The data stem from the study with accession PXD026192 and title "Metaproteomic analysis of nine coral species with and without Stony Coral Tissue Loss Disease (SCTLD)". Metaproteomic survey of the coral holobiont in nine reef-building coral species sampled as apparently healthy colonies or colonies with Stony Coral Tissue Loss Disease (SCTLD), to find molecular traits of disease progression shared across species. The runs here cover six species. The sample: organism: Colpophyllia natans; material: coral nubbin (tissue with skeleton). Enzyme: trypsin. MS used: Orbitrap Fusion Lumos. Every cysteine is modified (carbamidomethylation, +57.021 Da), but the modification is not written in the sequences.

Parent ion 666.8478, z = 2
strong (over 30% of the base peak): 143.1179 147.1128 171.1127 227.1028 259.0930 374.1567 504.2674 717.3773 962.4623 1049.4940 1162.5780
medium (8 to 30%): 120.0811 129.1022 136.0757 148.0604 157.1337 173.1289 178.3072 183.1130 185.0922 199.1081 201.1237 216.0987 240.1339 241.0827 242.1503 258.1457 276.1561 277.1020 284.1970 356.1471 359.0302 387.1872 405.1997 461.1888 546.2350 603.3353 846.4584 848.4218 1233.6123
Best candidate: VALSNMNVVEEK
Conf.: 0.99
Competing matches: n/a
Modified residues: none
Chemical formula: C56H97N15O20S
Monoisotopic mass: 1331.6755 Da
Intensity explained: 62%
Precursor neutral mass: 1331.681 Da
Order not fixed by the main ion series: none
Annotation: 147.11 (y1 +K) | 276.16 (y2 +E) | 405.20 (y3 +E) | 504.27 (y4 +V) | 603.34 (y5 +V) | 717.38 (y6 +N) | 848.42 (y7 +M) | 962.46 (y8 +N) | 1049.49 (y9 +S) | 1162.58 (y10 +L) | 1233.61 (y11 +A) | 171.11 (b2 +VA) | 284.20 (b3 +L) | 129.10 (y1-H2O) | 258.15 (y2-H2O) | 387.19 (y3-H2O) | 143.12 (a2) | 173.13 (int(LS-CO)) | 183.11 (int(LS-H2O)) | 201.12 (int(LS)) | 241.08 (int(EE-H2O)) | 259.09 (int(EE))